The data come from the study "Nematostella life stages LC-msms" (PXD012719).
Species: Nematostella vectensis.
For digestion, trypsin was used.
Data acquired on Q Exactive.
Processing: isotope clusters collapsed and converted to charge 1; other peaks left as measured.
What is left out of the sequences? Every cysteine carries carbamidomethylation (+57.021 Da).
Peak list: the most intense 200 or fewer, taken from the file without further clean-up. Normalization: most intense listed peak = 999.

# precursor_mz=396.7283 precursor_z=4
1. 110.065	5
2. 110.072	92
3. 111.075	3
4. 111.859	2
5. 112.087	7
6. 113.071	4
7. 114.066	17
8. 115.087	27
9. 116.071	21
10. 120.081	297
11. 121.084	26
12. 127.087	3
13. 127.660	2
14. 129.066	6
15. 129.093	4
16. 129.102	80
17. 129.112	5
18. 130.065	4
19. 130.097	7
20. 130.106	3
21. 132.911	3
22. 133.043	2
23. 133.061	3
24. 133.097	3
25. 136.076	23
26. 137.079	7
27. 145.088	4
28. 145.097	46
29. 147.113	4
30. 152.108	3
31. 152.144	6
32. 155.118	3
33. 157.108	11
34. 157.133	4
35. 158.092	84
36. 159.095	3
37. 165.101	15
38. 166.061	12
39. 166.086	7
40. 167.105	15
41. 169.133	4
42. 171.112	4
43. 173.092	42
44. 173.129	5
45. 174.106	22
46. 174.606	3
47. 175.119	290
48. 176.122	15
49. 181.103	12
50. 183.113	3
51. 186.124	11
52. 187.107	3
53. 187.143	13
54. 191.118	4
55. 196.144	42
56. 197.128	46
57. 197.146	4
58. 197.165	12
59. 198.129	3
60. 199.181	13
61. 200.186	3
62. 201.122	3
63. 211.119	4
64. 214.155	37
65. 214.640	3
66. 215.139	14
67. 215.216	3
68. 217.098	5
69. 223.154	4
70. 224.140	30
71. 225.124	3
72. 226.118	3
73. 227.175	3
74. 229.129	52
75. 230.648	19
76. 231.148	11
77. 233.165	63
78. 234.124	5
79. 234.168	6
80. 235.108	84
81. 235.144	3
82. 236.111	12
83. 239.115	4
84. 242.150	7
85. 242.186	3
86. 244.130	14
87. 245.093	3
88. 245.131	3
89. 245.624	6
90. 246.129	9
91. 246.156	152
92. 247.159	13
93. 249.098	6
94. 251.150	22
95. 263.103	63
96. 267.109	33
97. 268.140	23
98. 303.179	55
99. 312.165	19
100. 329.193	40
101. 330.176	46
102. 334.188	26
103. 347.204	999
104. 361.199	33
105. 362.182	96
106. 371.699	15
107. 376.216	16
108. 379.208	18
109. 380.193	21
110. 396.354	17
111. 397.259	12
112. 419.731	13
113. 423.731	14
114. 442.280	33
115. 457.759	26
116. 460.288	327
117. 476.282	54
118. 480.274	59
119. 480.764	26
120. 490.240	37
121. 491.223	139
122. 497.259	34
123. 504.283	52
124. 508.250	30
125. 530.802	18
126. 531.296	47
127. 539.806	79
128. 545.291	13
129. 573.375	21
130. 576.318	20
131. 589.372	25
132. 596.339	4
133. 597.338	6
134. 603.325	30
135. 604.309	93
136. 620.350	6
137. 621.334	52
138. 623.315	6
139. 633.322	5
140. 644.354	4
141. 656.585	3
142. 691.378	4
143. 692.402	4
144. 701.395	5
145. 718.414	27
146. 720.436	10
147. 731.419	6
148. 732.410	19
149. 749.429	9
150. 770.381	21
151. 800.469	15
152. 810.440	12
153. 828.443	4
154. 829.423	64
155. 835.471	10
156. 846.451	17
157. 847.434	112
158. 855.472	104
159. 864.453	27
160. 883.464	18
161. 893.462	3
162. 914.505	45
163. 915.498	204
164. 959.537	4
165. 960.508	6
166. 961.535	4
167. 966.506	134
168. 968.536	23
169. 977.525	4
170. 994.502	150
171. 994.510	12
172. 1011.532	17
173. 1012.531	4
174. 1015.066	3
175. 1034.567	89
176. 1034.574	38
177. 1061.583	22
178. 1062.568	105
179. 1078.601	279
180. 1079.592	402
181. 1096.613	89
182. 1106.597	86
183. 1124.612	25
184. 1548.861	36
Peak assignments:
- 175.119: y1 +R
- 246.156: y2 +A
- 347.204: y3 +T
- 174.106: y3 2+
- 460.288: y4 +I
- 230.648: y4 2+
- 573.375: y5 +L
- 720.436: y6 +F
- 835.471: y7 +D
- 242.150: b2 +QI
- 379.208: b3 +H
- 508.250: b4 +E
- 621.334: b5 +I
- 749.429: b6 +K
- 864.453: b7 +D
- 1011.532: b8 +F
- 1124.612: b9 +L
- 157.108: y1-H2O
- 158.092: y1-NH3
- 229.129: y2-NH3
- 329.193: y3-H2O
- 330.176: y3-NH3
- 165.101: y3-H2O 2+
- 442.280: y4-H2O
- 224.140: b2-H2O
- 225.124: b2-NH3
- 361.199: b3-H2O
- 362.182: b3-NH3
- 181.103: b3-H2O 2+
- 490.240: b4-H2O
- 491.223: b4-NH3
- 245.624: b4-H2O 2+
- 603.325: b5-H2O
- 604.309: b5-NH3
- 731.419: b6-H2O
- 732.410: b6-NH3
- 846.451: b7-H2O
- 847.434: b7-NH3
- 423.731: b7-H2O 2+
- 994.502: b8-NH3
- 497.259: b8-H2O 2+
- 1106.597: b9-H2O
- 214.155: a2
- 1096.613: a9
- 145.097: internal-TA-CO
- 173.092: internal-TA
- 187.143: internal-IT-CO
- 197.128: internal-IT-H2O
- 199.181: internal-LI-CO
- 215.139: internal-IT
- 223.154: internal-IH-CO
- 227.175: internal-LI
- 235.108: internal-DF-CO
- 239.115: internal-HE-CO
- 242.186: internal-IK
- 244.130: internal-KD
- 249.098: internal-HE-H2O
- 251.150: internal-IH
- 263.103: internal-DF
- 267.109: internal-HE
- 380.193: internal-IHE
- 504.283: internal-IKDF
- 110.072: imm H
- 112.087: imm R-NH3
- 120.081: imm F
- 129.112: imm R
- 111.075: imm H M+1
- 121.084: imm F M+1
- 159.095: y1-NH3 M+1
- 174.606: y3 2+ M+1
- 176.122: y1 M+1
- 200.186: internal-LI-CO M+1
- 231.148: y4 2+ M+1
- 236.111: internal-DF-CO M+1
- 245.131: internal-KD M+1
- 247.159: y2 M+1
- 1012.531: b8 M+1
Sequences that fit: {"QIHEIKDFLITAR": "99%"}
Mods: none | Elemental formula: C72H118N20O20 | Theoretical neutral mass: 1582.8831 Da | Precursor mass error: +0.6 ppm | Explained intensity: 61% | Bond coverage: 11 of 12 | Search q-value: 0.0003 | Protein: Large ribosomal subunit protein eL38 (NEMVEDRAFT_v1g226298, A7RKV4) | Residues: 4-16 | Stretches of unproven order: Q1-I2